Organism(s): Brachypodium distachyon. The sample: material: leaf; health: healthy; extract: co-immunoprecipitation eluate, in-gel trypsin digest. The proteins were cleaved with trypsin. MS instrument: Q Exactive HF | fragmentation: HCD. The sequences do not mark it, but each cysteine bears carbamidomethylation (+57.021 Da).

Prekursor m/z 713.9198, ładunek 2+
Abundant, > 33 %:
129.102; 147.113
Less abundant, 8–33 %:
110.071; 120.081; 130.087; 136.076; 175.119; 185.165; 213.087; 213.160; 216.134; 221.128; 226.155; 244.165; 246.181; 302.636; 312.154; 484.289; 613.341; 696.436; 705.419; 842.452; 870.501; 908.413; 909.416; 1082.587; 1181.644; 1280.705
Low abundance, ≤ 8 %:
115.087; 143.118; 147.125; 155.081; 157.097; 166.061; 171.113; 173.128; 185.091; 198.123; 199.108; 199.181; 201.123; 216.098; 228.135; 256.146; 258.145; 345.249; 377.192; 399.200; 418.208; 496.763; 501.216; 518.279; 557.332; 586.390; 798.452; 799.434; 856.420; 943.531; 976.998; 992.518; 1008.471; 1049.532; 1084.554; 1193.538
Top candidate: RVIDLVSSPDVVK
Match probability: 0.99
Modifications: none
Molecular formula: C63H111N17O20
Mass error: +4.1 ppm
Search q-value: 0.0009
Organism: Brachypodium distachyon
Fragment assignments:
147.113 → y1
246.181 → y2
345.249 → y3
557.332 → y5
943.531 → y9
484.289 → b4
696.436 → b6
870.501 → b8
1082.587 → b10
1181.644 → b11
1280.705 → b12
129.102 → y1-H2O
130.087 → y1-NH3
312.154 → int(PDV)